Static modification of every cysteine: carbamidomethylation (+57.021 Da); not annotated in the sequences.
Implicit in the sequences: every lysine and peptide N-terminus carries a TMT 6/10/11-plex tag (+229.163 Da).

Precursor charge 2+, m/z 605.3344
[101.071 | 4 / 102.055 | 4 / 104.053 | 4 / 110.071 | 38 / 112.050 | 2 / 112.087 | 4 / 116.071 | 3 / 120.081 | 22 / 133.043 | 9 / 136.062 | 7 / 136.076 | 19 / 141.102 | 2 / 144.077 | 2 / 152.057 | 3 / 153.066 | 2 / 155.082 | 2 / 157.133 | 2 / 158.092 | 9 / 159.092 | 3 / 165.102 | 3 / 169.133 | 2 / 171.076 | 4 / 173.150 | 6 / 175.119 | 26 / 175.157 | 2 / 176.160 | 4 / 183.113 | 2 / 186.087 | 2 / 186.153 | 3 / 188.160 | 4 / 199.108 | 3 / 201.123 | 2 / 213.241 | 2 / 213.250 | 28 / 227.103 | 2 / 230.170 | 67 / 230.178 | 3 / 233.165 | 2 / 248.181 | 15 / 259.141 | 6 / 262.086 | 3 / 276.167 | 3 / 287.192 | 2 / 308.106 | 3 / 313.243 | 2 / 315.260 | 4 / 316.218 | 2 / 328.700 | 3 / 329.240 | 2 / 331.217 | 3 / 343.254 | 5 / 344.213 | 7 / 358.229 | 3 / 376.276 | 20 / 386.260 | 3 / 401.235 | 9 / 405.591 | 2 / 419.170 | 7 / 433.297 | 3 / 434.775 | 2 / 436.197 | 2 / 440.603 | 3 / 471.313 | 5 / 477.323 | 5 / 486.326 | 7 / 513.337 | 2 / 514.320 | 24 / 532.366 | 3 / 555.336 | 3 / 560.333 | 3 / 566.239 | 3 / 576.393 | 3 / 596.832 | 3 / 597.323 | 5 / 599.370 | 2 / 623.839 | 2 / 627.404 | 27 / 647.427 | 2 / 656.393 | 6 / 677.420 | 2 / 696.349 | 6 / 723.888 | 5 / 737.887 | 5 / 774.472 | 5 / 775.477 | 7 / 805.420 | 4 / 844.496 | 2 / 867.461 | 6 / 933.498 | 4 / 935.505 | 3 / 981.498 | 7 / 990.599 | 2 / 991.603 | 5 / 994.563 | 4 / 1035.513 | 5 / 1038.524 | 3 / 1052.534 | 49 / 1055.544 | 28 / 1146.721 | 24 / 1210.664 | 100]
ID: NGILFCTR, confident, 99%
Elemental formula: C50[13C]4H89N14[15N]O14S
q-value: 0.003
Precursor neutral mass: 1208.654 Da
Residues whose order the peaks leave open: none
Peak labels:
- Imm-R-NH3, 112.087
- Imm-F, 120.081
- Imm-C(cam), 133.043
- y1-NH3, 158.092
- y1, 175.119
- intact tag, 230.170
- y2-NH3, 259.141
- y2, 276.167
- a1, 316.218
- b1, 344.213
- b2, 401.235
- y3-NH3, 419.170
- y3, 436.197
- a3, 486.326
- b3, 514.320
- y4-NH3, 566.239
- b4, 627.404
- y5, 696.349
- b5, 774.472

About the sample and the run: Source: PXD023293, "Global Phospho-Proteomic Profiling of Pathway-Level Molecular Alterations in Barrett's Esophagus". The material is from Homo sapiens. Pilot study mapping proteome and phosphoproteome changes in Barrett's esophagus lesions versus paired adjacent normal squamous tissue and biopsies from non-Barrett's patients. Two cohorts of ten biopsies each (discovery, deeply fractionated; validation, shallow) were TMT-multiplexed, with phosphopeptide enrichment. The sample: material: esophageal biopsy; multiplexed: Barrett's esophagus, paired adjacent normal and non-Barrett's control biopsies. The protein sample was treated with trypsin for digestion. Which instrument? Q Exactive HF-X. Peaks come from MaxQuant's processed lists, in which most multiply charged fragments are given as 1+.